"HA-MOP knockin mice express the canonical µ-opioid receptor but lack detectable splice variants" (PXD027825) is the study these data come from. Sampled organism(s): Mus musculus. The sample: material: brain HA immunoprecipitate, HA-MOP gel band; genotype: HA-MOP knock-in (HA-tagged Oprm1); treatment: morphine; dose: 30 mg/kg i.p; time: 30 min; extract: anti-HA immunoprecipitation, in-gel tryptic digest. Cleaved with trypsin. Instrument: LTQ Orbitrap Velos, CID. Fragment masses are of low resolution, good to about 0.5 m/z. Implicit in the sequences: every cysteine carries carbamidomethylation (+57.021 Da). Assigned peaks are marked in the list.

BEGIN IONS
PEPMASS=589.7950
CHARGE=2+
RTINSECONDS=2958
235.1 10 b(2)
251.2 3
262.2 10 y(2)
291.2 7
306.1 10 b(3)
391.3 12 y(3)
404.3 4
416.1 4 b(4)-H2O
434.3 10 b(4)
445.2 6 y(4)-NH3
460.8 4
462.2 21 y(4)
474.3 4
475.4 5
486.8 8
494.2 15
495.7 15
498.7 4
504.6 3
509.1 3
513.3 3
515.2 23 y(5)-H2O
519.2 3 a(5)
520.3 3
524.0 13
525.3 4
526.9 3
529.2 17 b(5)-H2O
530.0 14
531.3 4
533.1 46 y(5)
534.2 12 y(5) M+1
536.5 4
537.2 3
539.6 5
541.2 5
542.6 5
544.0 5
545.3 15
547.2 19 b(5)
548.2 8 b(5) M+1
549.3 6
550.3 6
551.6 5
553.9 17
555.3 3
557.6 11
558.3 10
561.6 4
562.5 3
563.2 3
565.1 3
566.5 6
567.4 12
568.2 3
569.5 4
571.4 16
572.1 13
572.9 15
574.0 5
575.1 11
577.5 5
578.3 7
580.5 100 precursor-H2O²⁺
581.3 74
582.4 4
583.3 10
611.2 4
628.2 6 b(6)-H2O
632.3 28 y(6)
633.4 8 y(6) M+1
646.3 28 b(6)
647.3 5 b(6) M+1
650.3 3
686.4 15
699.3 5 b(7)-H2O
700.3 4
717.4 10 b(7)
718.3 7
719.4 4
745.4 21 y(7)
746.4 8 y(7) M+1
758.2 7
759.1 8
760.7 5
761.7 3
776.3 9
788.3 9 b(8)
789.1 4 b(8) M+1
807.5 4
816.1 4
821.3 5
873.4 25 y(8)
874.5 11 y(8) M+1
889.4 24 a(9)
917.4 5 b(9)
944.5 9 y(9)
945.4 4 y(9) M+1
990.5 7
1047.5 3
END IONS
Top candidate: M[Oxidation]SAQLVAAESR
Estimated confidence: very high
Molecular formula: C47H83N15O18S | Matched intensity: 51% | Taxon: Mus musculus | Measured neutral mass: 1177.575 Da